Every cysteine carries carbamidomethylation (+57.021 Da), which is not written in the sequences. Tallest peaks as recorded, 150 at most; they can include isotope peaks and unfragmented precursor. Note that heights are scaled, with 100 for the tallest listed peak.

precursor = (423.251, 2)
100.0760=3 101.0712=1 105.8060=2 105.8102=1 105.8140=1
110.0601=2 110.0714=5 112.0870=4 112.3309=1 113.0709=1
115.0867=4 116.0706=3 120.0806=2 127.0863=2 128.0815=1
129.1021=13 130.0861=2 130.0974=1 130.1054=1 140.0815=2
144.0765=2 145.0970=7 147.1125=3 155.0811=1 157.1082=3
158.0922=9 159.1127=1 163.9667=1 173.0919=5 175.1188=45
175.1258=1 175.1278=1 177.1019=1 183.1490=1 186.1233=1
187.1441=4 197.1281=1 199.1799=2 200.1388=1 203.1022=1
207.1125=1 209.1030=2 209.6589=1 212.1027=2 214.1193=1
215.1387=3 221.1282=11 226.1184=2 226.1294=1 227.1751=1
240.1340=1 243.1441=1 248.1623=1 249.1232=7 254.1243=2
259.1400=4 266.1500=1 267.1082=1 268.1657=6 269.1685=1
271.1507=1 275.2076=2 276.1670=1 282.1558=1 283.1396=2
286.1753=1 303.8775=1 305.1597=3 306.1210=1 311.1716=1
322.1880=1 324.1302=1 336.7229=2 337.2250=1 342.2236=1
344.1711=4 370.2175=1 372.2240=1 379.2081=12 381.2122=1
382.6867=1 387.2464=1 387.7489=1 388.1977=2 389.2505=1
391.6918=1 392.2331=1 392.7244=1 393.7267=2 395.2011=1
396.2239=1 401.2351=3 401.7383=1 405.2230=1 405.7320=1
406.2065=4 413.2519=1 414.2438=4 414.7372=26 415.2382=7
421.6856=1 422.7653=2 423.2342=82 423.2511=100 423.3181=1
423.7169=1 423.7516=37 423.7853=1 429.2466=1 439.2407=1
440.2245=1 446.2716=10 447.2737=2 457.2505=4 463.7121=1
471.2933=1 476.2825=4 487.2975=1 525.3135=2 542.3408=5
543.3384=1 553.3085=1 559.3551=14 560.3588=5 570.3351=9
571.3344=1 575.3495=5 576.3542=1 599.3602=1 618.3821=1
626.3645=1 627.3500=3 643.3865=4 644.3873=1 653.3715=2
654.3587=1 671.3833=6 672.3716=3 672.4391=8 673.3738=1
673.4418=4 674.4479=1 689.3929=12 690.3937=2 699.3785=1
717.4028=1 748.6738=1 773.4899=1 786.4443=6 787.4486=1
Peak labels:
ion	m/z
y1 +R	175.1188
y2 +T	276.1670
y3 +L	389.2505
y4 +S	476.2825
y5 +V	575.3495
y6 +N	689.3929
b2 +RN	271.1507
b3 +V	370.2175
b4 +S	457.2505
b5 +L	570.3351
b6 +T	671.3833
y1-H2O	157.1082
y1-NH3	158.0922
y2-NH3	259.1400
y3-NH3	372.2240
y6-NH3	672.3716
b2-NH3	254.1243
b4-H2O	439.2407
b4-NH3	440.2245
b5-NH3	553.3085
b6-H2O	653.3715
b6-NH3	654.3587
a3	342.2236
a5	542.3408
a6	643.3865
prec-H2O++	414.2438
prec-NH3++	414.7372
prec++	423.2511
internal NV-CO	186.1233
internal LT-CO	187.1441
internal LT-H2O	197.1281
internal NV	214.1193
internal LT	215.1387
immonium R-NH3	112.0870
prec-NH3++ isotope	415.2382
prec++ isotope	423.7516
b5 isotope	571.3344
y5 isotope	576.3542
a6 isotope	644.3873
y6-NH3 isotope	673.3738
y6 isotope	690.3937
Assignment: RNVSLTR (confident)
Calculated monoisotopic mass: 844.4879 Da | Matched intensity: 51% | Bond coverage: 6 of 6 | Protein match: DENN domain-containing protein 4C (DENND4C, Q5VZ89) | Location: 1631-1637 | Organism: Homo sapiens

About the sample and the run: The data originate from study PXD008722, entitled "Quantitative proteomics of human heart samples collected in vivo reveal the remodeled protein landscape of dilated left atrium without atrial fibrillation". Species sampled: Homo sapiens. Experimental condition: material: right atrium biopsy; clinical group: mitral valve regurgitation; fraction: 12. Protease for the digest: trypsin. For these measurements the instrument was Q Exactive and fragmentation was done by HCD.